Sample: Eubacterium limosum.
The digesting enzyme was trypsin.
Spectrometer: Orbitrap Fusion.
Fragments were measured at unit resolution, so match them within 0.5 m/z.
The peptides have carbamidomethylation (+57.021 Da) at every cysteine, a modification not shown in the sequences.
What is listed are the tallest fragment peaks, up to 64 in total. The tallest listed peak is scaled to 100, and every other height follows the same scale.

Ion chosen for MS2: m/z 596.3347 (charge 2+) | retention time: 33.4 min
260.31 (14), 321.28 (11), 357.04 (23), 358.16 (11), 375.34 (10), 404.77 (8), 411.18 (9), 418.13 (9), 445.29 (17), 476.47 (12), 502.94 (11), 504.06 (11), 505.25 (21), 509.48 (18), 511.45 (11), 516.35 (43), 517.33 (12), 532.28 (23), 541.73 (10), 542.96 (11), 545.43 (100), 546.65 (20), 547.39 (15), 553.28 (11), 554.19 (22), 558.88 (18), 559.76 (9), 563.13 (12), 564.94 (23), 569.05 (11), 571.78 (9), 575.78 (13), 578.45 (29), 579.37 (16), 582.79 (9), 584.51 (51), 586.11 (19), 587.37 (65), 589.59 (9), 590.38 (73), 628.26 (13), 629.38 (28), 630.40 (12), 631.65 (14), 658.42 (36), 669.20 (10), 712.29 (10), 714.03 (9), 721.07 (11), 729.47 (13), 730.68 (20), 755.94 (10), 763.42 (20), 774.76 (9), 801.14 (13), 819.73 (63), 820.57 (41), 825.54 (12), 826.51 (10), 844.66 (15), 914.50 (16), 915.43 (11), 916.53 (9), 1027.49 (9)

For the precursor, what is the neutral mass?
With 1.00728 as the proton mass, (m/z − 1.00728) × 2 = 1190.655 Da.

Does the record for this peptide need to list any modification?
No modifications to list.

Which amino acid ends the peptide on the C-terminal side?
Lysine, i.e. K.

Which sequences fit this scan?
EFADAITLALK
Confidence in the match: almost certain, 99%

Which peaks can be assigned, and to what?
260.31: y2; 445.29: b4-H2O; 516.35: b5-H2O; 517.33: b5-H2O 13C; 545.43: y5; 587.37: precursor-H2O^2; 629.38: b6-H2O; 630.40: b6-H2O 13C; 658.42: y6; 729.47: y7; 844.66: y8; 914.50: b9-H2O

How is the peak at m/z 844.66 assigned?
Ion y8 is the peak at m/z 844.66: the last 8 residues (DAITLALK), charge 1+.

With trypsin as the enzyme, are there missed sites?
The peptide contains none.